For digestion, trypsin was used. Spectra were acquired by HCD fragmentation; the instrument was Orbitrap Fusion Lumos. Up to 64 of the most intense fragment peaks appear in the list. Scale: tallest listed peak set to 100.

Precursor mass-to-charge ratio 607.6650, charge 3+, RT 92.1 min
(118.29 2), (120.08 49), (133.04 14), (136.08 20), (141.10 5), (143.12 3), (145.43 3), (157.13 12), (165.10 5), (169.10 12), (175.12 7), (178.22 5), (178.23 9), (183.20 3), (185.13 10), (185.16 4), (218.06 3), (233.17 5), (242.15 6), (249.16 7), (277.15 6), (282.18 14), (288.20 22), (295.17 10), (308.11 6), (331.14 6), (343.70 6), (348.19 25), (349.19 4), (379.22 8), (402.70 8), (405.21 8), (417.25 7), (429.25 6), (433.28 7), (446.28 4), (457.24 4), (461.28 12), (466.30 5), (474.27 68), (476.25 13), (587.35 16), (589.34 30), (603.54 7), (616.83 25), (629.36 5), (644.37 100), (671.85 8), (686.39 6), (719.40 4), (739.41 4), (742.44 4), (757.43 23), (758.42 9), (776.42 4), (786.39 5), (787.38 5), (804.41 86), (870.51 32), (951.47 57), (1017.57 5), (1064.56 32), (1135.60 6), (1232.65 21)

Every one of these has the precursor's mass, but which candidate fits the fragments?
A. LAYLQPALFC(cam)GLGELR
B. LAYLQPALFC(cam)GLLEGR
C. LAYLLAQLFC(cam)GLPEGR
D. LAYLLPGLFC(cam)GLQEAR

Choose A, LAYLQPALFC(cam)GLGELR.

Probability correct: 99%
Identified fragments:
- 120.08: Imm-F
- 133.04: Imm-C(cam)
- 136.08: Imm-Y
- 141.10: PA-28 internal
- 157.13: a2
- 169.10: PA internal
- 175.12: y1
- 185.13: b2
- 218.06: C(cam)G internal
- 242.15: LQ internal
- 249.16: YL-28 internal
- 277.15: YL internal
- 282.18: PAL internal
- 288.20: y2
- 308.11: FC(cam) internal
- 331.14: C(cam)GL internal
- 348.19: b3
- 402.70: y7^2
- 405.21: YLQ internal
- 417.25: y3
- 429.25: PALF internal
- 433.28: a4
- 457.24: y4-17
- 461.28: b4
- 474.27: y4
- 476.25: AYLQ internal
- 587.35: y5
- 589.34: b5
- 616.83: y11^2
- 644.37: y6
- 671.85: y12-18^2
- 686.39: b6
- 739.41: b7-18
- 757.43: b7
- 786.39: y7-18
- 787.38: y7-17
- 804.41: y7
- 870.51: b8
- 951.47: y8
- 1017.57: b9
- 1064.56: y9
- 1135.60: y10
- 1232.65: y11